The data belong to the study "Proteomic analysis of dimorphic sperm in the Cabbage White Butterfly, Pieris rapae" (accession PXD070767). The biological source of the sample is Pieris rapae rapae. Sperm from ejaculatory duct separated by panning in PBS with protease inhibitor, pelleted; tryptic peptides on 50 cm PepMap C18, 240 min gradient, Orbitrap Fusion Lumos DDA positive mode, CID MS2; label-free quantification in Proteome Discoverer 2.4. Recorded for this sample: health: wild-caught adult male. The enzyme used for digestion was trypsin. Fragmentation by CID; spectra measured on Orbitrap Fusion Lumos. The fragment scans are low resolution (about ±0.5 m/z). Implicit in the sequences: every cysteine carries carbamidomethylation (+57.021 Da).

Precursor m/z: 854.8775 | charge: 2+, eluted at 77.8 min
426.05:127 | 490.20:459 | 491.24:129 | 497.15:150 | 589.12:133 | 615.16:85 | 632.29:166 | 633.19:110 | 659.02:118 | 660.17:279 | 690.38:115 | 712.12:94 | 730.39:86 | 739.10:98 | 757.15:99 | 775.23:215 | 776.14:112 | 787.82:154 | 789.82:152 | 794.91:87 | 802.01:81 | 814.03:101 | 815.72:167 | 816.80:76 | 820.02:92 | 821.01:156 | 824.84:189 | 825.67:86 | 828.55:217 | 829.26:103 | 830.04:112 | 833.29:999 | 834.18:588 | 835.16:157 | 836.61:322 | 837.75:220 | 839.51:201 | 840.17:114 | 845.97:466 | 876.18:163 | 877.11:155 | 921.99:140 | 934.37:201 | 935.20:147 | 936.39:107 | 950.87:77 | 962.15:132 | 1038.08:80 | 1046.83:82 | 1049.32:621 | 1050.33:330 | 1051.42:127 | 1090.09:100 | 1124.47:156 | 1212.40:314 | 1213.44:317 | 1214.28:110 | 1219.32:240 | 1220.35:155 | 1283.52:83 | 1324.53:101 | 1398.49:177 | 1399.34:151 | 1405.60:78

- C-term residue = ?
  Arginine, written R.

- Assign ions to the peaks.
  [(490.20, "y4"), (589.12, "y5"), (833.29, "y7"), (934.37, "y8"), (1049.32, "y9"), (1212.40, "y10"), (1283.52, "y11"), (1398.49, "y12"), (426.05, "b3"), (497.15, "b4"), (660.17, "b5"), (775.23, "b6"), (876.18, "b7"), (1219.32, "b10"), (1405.60, "b12"), (757.15, "b6-H2O"), (845.97, "p-H2O^2+"), (491.24, "y4 M+1"), (776.14, "b6 M+1"), (834.18, "y7 M+1"), (935.20, "y8 M+1"), (1050.33, "y9 M+1"), (1220.35, "b10 M+1"), (1399.34, "y12 M+1")]

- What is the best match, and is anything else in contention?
  YFDAYDTPFVGEER (prob. 0.99)

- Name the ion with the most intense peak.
  That peak, m/z 833.29, is y7: the last 7 residues (PFVGEER), charge 1+.